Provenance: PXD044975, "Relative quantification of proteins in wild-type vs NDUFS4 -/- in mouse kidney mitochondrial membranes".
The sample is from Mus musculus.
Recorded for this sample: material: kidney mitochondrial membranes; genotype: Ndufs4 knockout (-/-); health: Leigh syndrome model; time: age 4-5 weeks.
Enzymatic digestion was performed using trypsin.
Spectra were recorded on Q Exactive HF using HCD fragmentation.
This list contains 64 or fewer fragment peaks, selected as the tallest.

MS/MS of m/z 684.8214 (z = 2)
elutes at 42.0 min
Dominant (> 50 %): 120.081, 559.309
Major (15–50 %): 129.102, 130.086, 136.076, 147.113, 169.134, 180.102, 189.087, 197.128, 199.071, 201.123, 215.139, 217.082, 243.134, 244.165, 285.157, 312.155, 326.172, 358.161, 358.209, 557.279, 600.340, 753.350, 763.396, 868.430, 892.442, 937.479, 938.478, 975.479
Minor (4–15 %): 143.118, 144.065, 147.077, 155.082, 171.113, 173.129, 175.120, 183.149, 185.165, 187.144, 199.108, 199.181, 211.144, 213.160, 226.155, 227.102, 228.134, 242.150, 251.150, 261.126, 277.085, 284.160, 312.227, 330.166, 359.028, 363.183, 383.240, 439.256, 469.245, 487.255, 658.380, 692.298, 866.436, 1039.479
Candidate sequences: {"DTLM[Oxidation]EYLENPK": 0.99}
Elemental formula: C59H93N13O22S
Precursor mass error: +0.3 ppm
Cleavages seen: 9 of 10
Protein match: Cytochrome c, somatic (Cycs, P62897)
Position in protein: 63-73
Taxon: Mus musculus
Measured neutral mass: 1367.628 Da
Peptide ends: one end was not made by the enzyme
Order not shown by the fragments: D1-T2
Ion assignments: {"147.113": "y1+", "244.165": "y2+", "358.209": "y3+", "487.255": "y4+", "600.340": "y5+", "763.396": "y6+", "892.442": "y7+", "1039.479": "y8+", "217.082": "b2+", "330.166": "b3+", "129.102": "y1-H2O+", "130.086": "y1-NH3+", "226.155": "y2-H2O+", "469.245": "y4-H2O+", "975.479": "y8-CH4SO+", "199.071": "b2-H2O+", "312.155": "b3-H2O+", "189.087": "a2+", "136.076": "immonium Y"}